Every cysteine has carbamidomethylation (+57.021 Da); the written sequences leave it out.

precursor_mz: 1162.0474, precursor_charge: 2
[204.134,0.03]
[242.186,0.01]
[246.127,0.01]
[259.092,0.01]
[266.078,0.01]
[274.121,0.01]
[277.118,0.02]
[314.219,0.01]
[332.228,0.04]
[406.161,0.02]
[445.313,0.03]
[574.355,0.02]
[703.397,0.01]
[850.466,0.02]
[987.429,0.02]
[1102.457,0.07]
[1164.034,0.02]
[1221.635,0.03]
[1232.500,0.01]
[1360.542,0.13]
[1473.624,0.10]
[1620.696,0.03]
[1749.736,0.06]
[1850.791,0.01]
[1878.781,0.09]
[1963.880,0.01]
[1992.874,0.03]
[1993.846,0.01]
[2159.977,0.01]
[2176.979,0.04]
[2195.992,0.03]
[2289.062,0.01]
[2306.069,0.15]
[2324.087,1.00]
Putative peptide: CLANNREEDEEIFEELKGK, 99%
Modified residues: only the fixed ones
Chemical formula: C97H155N27O37S
Calculated mass: 2322.0798 Da
Precursor mass error: +0.2 ppm
Matched intensity: 36%
Organism: Nematostella vectensis
Order not shown by the fragments: C1-L2, A3-E8
What each peak is: 1360.542 is b11+ | 1473.624 is b12+ | 1878.781 is b15+ | 1102.457 is b9+ | 1749.736 is b14+ | 332.228 is y3+ | 2176.979 is b18+ | 445.313 is y4+ | 1620.696 is b13+ | 1221.635 is y10+ | 204.134 is y2+ | 406.161 is internal FEE | 574.355 is y5+ | 850.466 is y7+ | 987.429 is b8+ | 246.127 is a2+ | 703.397 is y6+ | 1850.791 is a15+ | 314.219 is y3-H2O+ | 274.121 is b2+

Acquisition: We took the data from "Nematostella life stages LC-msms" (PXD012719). Species of origin: Nematostella vectensis. Peptides were generated by digestion with trypsin. Source instrument: Q Exactive. Processing: isotope clusters collapsed and converted to charge 1; other peaks left as measured.